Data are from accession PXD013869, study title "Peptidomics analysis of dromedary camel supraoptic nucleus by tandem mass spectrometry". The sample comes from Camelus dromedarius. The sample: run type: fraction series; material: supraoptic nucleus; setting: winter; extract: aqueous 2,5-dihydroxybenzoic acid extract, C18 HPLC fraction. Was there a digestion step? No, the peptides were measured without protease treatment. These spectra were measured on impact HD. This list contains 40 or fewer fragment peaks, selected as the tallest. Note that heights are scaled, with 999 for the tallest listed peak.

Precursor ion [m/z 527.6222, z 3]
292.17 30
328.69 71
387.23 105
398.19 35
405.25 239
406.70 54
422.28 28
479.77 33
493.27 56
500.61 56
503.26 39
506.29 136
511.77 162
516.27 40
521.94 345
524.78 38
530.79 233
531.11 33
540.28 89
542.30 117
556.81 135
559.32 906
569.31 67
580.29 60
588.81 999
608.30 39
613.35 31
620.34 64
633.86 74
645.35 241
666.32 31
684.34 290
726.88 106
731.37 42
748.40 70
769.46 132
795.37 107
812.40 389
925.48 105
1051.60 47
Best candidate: KYLPGPLQDM(+15.99)FKK, 0.99
PTMs: oxidation on M10
Formula: C74H117N17O19S
Precursor mass error: +1.0 ppm
Explained intensity: 88%
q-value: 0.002
Order taken from the database: F11-K13
Marked peaks: 422.28 -> y3, 569.31 -> y4, 684.34 -> y5, 812.40 -> y6, 406.70 -> y6^2+, 925.48 -> y7, 511.77 -> y8^2+, 540.28 -> y9^2+, 588.81 -> y10^2+, 645.35 -> y11^2+, 726.88 -> y12^2+, 292.17 -> b2, 405.25 -> b3, 559.32 -> b5, 328.69 -> b6^2+, 769.46 -> b7, 580.29 -> b10^2+, 620.34 -> y5-CH4SO, 748.40 -> y6-CH4SO, 795.37 -> y6-NH3, 398.19 -> y6-NH3^2+, 479.77 -> y8-CH4SO^2+, 503.26 -> y8-NH3^2+, 556.81 -> y10-CH4SO^2+, 613.35 -> y11-CH4SO^2+, 542.30 -> b5-NH3, 506.29 -> p-CH4SO^3+, 521.94 -> p-NH3^3+, 493.27 -> internal PGPLQ, 608.30 -> internal PGPLQD